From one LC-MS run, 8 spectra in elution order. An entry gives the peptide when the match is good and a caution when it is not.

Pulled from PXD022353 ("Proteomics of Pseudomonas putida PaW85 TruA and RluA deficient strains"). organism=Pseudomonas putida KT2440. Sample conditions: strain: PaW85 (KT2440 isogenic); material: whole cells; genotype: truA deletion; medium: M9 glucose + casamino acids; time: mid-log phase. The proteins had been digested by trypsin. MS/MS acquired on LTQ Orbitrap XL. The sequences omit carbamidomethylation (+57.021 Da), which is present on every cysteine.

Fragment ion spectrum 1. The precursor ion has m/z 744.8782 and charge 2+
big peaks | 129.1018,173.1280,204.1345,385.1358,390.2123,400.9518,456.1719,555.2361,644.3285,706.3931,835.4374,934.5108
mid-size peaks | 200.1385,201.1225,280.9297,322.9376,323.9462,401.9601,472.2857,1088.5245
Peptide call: AN(-nh3)TDAVVEPHPSIR
Posterior probability: 35%
Not ruled out: anything else (prob. 65%)
Fragment assignments: {"456.1719": "b5", "706.3931": "y6", "173.1280": "internal SI-CO", "934.5108": "y8", "385.1358": "b4", "835.4374": "y7", "555.2361": "b6", "201.1225": "internal SI", "472.2857": "y4"}

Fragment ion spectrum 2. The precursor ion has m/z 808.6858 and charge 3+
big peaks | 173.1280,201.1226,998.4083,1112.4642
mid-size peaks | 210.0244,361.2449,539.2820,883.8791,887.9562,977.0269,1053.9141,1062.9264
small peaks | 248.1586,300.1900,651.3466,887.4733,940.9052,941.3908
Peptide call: TVVENN(deam)CSCGSEHETMQVLTK
Posterior probability: 60%
Not ruled out: TVVEN(deam)NCSCGSEHETMQVLTK (prob. 25%); anything else (prob. 15%)
Fragment assignments, assuming the first: {"173.1280": "a2", "201.1226": "b2", "998.4083": "y17^2", "1112.4642": "y19^2", "1062.9264": "y18^2", "1053.9141": "y18-H2O^2", "361.2449": "y3", "883.8791": "y15^2", "941.3908": "y16^2", "248.1586": "y2", "300.1900": "b3"}

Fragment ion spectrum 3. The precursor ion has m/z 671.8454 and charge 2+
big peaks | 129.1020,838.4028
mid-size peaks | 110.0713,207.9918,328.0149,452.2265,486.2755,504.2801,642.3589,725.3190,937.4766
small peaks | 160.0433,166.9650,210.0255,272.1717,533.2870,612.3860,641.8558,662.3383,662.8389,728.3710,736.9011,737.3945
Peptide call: EFKVLGTDGYGR as its M+1 isotope
Posterior probability: 90%
Formula: C60H92N16O19 | Calculated mass: 1340.6725 Da
Fragment assignments: {"838.4028": "y8", "725.3190": "y7", "937.4766": "y9", "504.2801": "b4", "452.2265": "y4", "662.8389": "precursor-H2O^2 13C", "662.3383": "precursor-H2O^2", "533.2870": "y10^2"}

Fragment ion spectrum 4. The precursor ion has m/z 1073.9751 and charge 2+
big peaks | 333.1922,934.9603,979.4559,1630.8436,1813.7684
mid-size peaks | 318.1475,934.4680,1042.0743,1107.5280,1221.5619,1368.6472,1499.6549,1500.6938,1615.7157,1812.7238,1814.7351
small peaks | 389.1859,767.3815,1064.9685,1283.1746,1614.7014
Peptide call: TSDNLDMFNGAPDRYDWK as its M+2 isotope
Posterior probability: 90%
Formula: C93H133N25O32S | Calculated mass: 2143.9269 Da
Fragment assignments: {"333.1922": "y2", "979.4559": "y7", "1812.7238": "b16", "1221.5619": "y10", "1499.6549": "y12", "1368.6472": "y11", "1107.5280": "y9", "1615.7157": "y13 13C", "1614.7014": "y13", "767.3815": "y5"}

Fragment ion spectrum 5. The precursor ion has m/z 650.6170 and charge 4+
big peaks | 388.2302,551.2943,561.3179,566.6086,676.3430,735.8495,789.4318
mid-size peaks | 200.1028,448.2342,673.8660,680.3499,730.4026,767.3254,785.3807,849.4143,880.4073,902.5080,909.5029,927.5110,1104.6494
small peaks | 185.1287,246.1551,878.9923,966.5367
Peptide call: AGAVNAALLSASILGAKYPQYHAALK as its M+1 isotope
Posterior probability: 60%
Not ruled out: anything else (prob. 40%)
Fragment assignments: {"927.5110": "y8", "909.5029": "y17^2", "730.4026": "y13^2", "200.1028": "b3", "673.8660": "y12^2"}

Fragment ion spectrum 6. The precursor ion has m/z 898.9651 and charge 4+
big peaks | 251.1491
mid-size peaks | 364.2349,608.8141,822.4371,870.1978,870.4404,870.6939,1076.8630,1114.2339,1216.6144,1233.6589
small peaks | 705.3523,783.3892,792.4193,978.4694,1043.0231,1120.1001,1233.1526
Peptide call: LHLDELAATSLETLKLNYPDHPSLVDGEFQPK as its M+2 isotope
Posterior probability: 45%
Not ruled out: LHLDELAATSLETLKLNYPDHPSLVDGQFEPK as its M+2 isotope (prob. 15%); anything else (prob. 40%)
Fragment assignments, assuming the first: {"251.1491": "b2", "1216.6144": "y11", "364.2349": "b3", "1114.2339": "y30^3", "608.8141": "y11^2", "792.4193": "b7", "705.3523": "y6", "978.4694": "y17^2", "783.3892": "y14^2"}

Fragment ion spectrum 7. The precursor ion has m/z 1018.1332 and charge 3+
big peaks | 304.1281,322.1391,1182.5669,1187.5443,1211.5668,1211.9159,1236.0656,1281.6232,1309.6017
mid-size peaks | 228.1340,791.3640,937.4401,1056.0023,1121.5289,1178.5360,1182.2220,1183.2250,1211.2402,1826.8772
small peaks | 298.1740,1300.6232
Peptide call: GTYLFDNGDDKPGVICLSYSWMSDALK
Posterior probability: 50%
Not ruled out: GTYLFDNGDDKPGVICLSYAWM(ox)SDALK (prob. 30%); anything else (prob. 20%)
Fragment assignments, assuming the first: {"304.1281": "b3-H2O", "1236.0656": "y22^2", "1309.6017": "y23^2", "322.1391": "b3", "1187.5443": "y10", "1826.8772": "y16", "937.4401": "y8", "1121.5289": "y20^2", "1300.6232": "y11"}

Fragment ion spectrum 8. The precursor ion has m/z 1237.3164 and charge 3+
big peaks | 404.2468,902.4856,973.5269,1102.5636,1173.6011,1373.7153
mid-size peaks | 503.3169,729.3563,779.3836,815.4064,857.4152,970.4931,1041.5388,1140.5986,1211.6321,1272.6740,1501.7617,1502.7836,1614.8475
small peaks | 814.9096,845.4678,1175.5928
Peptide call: MAALEGGVGALAVASGM(ox)AAITYAIQTVAEAGDNIVSVAK as its M+3 isotope
Posterior probability: 90%
Formula: C160H268N42O54S2 | Calculated mass: 3705.8957 Da
Fragment assignments: {"1173.6011": "y12", "902.4856": "y9", "973.5269": "y10", "404.2468": "y4", "1102.5636": "y11", "1373.7153": "y14", "1272.6740": "y13", "970.4931": "b11", "1140.5986": "b13", "857.4152": "b10", "1211.6321": "b14", "729.3563": "b8", "503.3169": "y5", "1041.5388": "b12", "1501.7617": "y15", "1614.8475": "y16", "845.4678": "y8"}